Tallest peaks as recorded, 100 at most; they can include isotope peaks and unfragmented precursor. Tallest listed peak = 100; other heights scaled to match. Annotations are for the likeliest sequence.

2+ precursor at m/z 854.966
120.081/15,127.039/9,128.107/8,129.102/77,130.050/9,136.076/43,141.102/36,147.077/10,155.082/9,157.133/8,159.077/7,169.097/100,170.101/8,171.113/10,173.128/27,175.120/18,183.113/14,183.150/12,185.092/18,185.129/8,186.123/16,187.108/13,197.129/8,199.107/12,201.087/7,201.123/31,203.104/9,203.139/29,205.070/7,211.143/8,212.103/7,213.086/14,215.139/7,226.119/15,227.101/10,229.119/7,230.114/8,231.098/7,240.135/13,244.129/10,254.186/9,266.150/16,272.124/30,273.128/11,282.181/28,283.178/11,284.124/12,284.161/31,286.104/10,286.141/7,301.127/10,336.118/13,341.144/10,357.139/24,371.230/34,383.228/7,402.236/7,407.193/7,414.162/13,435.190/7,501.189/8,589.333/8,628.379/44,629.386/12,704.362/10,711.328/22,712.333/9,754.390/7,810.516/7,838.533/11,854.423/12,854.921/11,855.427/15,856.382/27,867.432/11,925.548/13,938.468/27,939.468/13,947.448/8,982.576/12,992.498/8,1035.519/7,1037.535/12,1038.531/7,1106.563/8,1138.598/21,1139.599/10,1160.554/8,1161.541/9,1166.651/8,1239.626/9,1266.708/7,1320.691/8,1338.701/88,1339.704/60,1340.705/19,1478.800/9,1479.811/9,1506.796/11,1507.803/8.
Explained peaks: {"203.139": "y2 +IA", "371.230": "y4 +PA", "201.123": "b2 +VT", "628.379": "b6", "925.548": "b9 +PLS", "982.576": "b10 +G", "1166.651": "b12 +PS", "1338.701": "b14 +GD", "1506.796": "b16 +PA", "185.129": "y2-H2O", "183.113": "b2-H2O", "284.161": "b3-H2O", "383.228": "b4-H2O", "1320.691": "b14-H2O", "173.128": "a2", "1478.800": "a16", "282.181": "int. PAI", "284.124": "int. DPA", "341.144": "int. GDPA", "357.139": "int. PSGD", "629.386": "b6 isotope", "1339.704": "b14 isotope", "1340.705": "b14 2nd isotope", "1479.811": "a16 isotope", "1507.803": "b16 isotope"}
Peptide call: VTTVARPLSGPSGDPAIA [90%]
Calculated monoisotopic mass: 1707.9155 Da; Matched intensity: 35%; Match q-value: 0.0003; From protein: Protein transport protein SEC23 (AA0117_g5451, A0A177DEE5); Location: 505-522; Order not shown by the fragments: V1-T2, T3-R6, P7-S9, P11-S12, G13-D14, P15-A16, I17-A18

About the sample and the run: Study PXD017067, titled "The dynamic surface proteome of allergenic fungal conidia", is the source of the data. Experimental condition: organism: Alternaria alternata; material: resting conidia. Cleaved with trypsin. These spectra were measured on Q Exactive.